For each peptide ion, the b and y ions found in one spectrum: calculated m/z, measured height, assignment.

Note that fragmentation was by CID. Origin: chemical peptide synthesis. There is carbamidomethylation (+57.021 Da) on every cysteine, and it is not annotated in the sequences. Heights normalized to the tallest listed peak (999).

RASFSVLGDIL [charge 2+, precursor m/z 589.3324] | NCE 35
245.19 30 y2
381.22 30 b7++
417.23 40 y4
462.25 20 b4
467.24 240 b9++
523.79 999 b10++
530.32 100 y5
549.28 20 b5
648.35 130 b6
716.42 10 y7
761.43 150 b7
818.45 40 b8
933.48 360 b9
1046.56 60 b10

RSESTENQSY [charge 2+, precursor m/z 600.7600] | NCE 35
182.08 70 y1
244.14 10 b2
269.11 240 y2
373.18 40 b3
397.17 50 y3
402.68 10 b7++
460.22 50 b4
466.71 130 b8++
510.22 999 b9++
561.26 80 b5
640.26 30 y5
690.31 210 b6
741.30 30 y6
804.35 100 b7
828.34 20 y7
932.41 440 b8
1019.44 180 b9

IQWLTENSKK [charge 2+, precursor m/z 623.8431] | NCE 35
242.15 230 b2
362.24 20 y3
428.23 170 b3
476.28 60 y4
503.27 190 y8++
541.31 50 b4
550.79 10 b9++
567.30 130 y9++
605.33 110 y5
706.37 320 y6
771.40 20 b6
819.46 320 y7
972.48 10 b8
1005.54 999 y8
1100.57 20 b9

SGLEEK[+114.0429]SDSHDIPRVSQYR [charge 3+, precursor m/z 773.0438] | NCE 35
258.14 30 b3
326.67 10 y5++
338.18 10 y2
387.19 30 b4
404.72 20 y6++
423.20 10 b7++
453.25 200 y7++
466.24 10 y3
480.72 40 b8++
509.79 999 y8++
516.23 40 b5
524.23 10 b9++
553.27 20 y4
567.31 130 y9++
635.84 110 y10++
650.28 60 b11++
652.34 40 y5
679.35 360 y11++
706.82 90 b12++
736.87 280 y12++
755.34 380 b13++
758.37 130 b6
780.38 150 y13++
845.40 60 b7
882.93 20 b15++
901.45 470 y14++
905.50 30 y7
926.45 10 b16++
960.43 80 b8
965.97 150 y15++
990.47 20 b17++
1018.58 90 y8
1030.49 170 y16++
1047.46 10 b9
1072.01 30 b18++
1087.04 30 y17++
1133.61 10 y9
1184.52 30 b10
1299.54 170 b11
1412.63 20 b12

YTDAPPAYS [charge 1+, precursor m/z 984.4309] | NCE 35
437.20 30 y4
534.26 999 y5
548.24 20 b5
605.29 60 y6
645.29 10 b6
716.33 120 b7
720.32 10 y7
879.39 779 b8

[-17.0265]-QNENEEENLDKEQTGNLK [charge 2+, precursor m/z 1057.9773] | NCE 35
355.12 90 b3
374.24 40 y3
431.26 210 y4
469.17 140 b4
516.77 20 y9++
532.31 190 y5
573.31 10 y10++
598.21 529 b5
630.33 70 y11++
660.37 220 y6
663.78 30 b11++
694.85 80 y12++
727.25 190 b6
728.30 140 b12++
759.38 240 y13++
789.41 440 y7
792.33 60 b13++
823.90 440 y14++
842.85 110 b14++
856.30 70 b7
871.36 30 b15++
880.92 519 y15++
917.51 999 y8
928.38 50 b16++
945.44 110 y16++
970.34 140 b8
984.92 330 b17++
1002.46 50 y17++
1032.53 649 y9
1083.42 360 b9
1145.62 430 y10
1198.45 30 b10
1259.66 669 y11
1326.54 10 b11
1388.70 310 y12
1455.59 220 b12
1517.74 150 y13
1583.65 130 b13
1646.79 10 y14
1684.69 40 b14
1741.71 20 b15
1855.76 60 b16
1968.84 20 b17

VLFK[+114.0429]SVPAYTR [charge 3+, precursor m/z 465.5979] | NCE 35
213.16 70 b2
304.16 999 y5++
353.70 20 y6++
360.23 20 b3
394.74 659 b6++
439.23 60 y3
443.26 20 b7++
478.78 10 b8++
510.27 40 y4
518.28 20 y8++
591.82 200 y9++
602.37 20 b4
607.32 649 y5
610.84 10 b10++
648.36 20 y10++
689.40 20 b5
788.47 240 b6

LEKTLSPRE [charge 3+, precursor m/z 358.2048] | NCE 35
148.06 10 y1
201.11 140 y3++
243.13 140 b2
244.63 120 y4++
293.18 80 b5++
301.17 20 y5++
304.16 30 y2
336.70 260 b6++
351.69 999 y6++
371.23 20 b3
401.21 699 y3
415.74 619 y7++
463.28 30 b8++
480.26 809 y8++
488.25 240 y4
585.36 30 b5
601.33 20 y5
672.39 20 b6
702.38 50 y6

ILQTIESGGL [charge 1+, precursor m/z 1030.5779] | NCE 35
355.23 40 b3
456.28 70 b4
462.22 40 y5
569.37 290 b5
575.30 100 y6
676.35 160 y7
698.41 340 b6
785.44 260 b7
804.41 200 y8
842.46 420 b8
899.48 999 b9
917.49 70 y9

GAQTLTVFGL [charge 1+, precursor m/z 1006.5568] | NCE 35
336.19 27 y3
471.26 80 b5
536.31 93 y5
572.30 107 b6
649.39 40 y6
671.37 599 b7
750.44 40 y7
818.44 999 b8
875.46 493 b9
878.50 40 y8
949.54 13 y9

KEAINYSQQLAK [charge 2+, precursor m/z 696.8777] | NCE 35
218.15 60 y2
258.14 110 b2
329.18 150 b3
331.23 60 y3
337.70 40 y6++
403.71 20 b7++
419.23 20 y7++
442.27 160 b4
459.29 80 y4
467.74 20 b8++
476.25 70 y8++
531.76 80 b9++
532.79 10 y9++
556.31 50 b5
568.31 40 y10++
587.35 120 y5
588.31 70 b10++
623.82 70 b11++
632.83 320 y11++
674.38 529 y6
719.37 100 b6
806.40 70 b7
837.45 370 y7
934.46 140 b8
951.49 999 y8
1062.52 190 b9
1064.57 290 y9
1135.61 549 y10
1175.61 230 b10
1246.64 270 b11
1264.65 539 y11

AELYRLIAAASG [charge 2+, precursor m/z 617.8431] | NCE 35
234.11 120 y3
305.15 120 y4
314.17 20 b3
373.71 10 b6++
376.18 220 y5
430.26 20 b7++
461.26 20 y9++
465.77 40 b8++
477.23 70 b4
489.27 50 y6
501.29 280 b9++
517.80 90 y10++
536.81 999 b10++
580.33 959 b11++
582.32 110 y11++
602.35 80 y7
633.34 40 b5
746.42 70 b6
758.45 140 y8
859.50 649 b7
921.52 30 y9
930.54 470 b8
1001.58 559 b9
1034.60 30 y10
1072.61 300 b10

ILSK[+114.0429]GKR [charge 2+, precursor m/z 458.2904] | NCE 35
175.12 150 y1
227.18 280 b2
278.68 20 b4++
301.69 90 y4++
303.21 260 y2
314.21 130 b3
345.21 999 y5++
360.24 20 y3
371.23 50 b6++
401.75 689 y6++
556.35 40 b4
602.37 210 y4
613.37 30 b5
689.41 999 y5
741.46 70 b6
802.49 100 y6

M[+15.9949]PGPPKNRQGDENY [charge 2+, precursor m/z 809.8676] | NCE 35
540.19 61 y4
597.22 212 y5
659.31 515 y11++
662.31 121 b12++
687.82 999 y12++
719.33 333 b13++
736.35 121 y13++
738.36 61 b7
881.37 61 y7
995.42 121 y8
1220.57 61 y10
1317.62 91 y11
1374.64 61 y12